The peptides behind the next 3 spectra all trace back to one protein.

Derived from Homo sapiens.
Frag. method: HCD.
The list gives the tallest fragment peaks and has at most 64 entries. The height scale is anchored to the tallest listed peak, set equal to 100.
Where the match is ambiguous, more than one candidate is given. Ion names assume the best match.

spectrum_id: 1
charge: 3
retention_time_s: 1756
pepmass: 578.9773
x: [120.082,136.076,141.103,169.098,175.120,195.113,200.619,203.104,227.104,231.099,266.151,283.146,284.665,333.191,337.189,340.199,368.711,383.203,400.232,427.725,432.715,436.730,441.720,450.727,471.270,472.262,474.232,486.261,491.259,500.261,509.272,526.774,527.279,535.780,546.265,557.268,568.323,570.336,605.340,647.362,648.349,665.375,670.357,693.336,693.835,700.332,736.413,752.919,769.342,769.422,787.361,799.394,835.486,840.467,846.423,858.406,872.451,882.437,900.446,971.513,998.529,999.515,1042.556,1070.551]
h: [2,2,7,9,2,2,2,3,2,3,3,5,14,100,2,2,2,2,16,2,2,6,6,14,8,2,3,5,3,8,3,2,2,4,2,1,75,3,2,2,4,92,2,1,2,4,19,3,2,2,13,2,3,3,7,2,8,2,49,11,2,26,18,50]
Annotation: y1 (175.120) | y4 (400.232) | y4^2 (200.619) | y5 (471.270) | y6 (568.323) | y6^2 (284.665) | y7 (665.375) | y7^2 (333.191) | y8 (736.413) | y8^2 (368.711) | y9 (835.486) | y15^2 (752.919) | b2 (231.099) | b4 (474.232) | b6 (700.332) | b7 (787.361) | b8 (900.446) | b8^2 (450.727) | b9 (999.515) | b9^2 (500.261) | b10 (1070.551) | b10^2 (535.780) | y4-NH3 (383.203) | y7-NH3 (648.349) | b8-H2O (882.437) | b8-H2O^2 (441.720) | b9-H2O^2 (491.259) | b10-H2O^2 (526.774) | a2 (203.104) | a8 (872.451) | a9 (971.513) | a10 (1042.556) | int. AP-CO (141.103) | int. AP (169.098) | int. PP (195.113) | int. PE (227.104) | int. APP (266.151) | int. APPA (337.189) | b10-H2O^2 13C (527.279)
Interpretation: TESRPESLVAPPAPAGR
Probability correct: 99%

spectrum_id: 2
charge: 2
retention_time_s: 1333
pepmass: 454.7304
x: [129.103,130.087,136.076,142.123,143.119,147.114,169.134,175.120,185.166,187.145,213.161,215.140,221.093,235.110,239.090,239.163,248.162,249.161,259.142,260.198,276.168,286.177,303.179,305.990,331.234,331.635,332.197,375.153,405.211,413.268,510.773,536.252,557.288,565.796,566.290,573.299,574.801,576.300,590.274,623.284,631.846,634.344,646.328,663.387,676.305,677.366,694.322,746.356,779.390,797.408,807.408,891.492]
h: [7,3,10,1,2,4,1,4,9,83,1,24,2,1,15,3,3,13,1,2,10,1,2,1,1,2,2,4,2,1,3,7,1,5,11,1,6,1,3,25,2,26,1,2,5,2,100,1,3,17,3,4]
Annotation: y1 (175.120) | y2 (276.168) | y3 (405.211) | y4 (536.252) | y5 (623.284) | y6 (694.322) | y7 (807.408) | b2 (215.140) | b3 (286.177) | y2-NH3 (259.142) | y6-H2O (676.305) | a2 (187.145)
Interpretation: TLASMETR
Probability correct: 99%

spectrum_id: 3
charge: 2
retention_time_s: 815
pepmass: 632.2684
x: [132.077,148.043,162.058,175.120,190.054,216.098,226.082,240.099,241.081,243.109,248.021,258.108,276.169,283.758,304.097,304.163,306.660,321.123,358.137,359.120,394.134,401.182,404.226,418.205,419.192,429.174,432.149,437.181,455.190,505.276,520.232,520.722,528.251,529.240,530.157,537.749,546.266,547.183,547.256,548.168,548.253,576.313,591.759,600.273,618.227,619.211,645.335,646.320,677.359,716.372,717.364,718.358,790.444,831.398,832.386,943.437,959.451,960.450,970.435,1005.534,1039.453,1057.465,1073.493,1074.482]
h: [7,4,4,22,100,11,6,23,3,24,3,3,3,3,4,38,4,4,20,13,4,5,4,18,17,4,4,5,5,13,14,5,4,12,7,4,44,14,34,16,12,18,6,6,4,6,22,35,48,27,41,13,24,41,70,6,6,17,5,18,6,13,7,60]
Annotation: y1 (175.120) | y2 (304.163) | y3 (418.205) | y4 (546.266) | y5 (645.335) | y6 (716.372) | y7 (831.398) | y8 (959.451) | y9 (1073.493) | b4 (548.168) | b5 (619.211) | y3-NH3 (401.182) | y4-H2O (528.251) | y4-NH3 (529.240) | b4-H2O (530.157) | precursor-CH4SO^2 (600.273) | int. NQD (358.137) | int. NQDA (429.174)
Interpretation: (+43.01)-M(+15.99)NQDAVQNER
Probability correct: 90%

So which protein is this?
Photoreceptor-specific nuclear receptor (NR2E3, Q9Y5X4).

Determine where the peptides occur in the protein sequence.
MNQDAVQNER (113-122), TESRPESLVAPPAPAGR (139-155), TLASMETR (294-301).

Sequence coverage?
9%, that is 35 of 410 residues.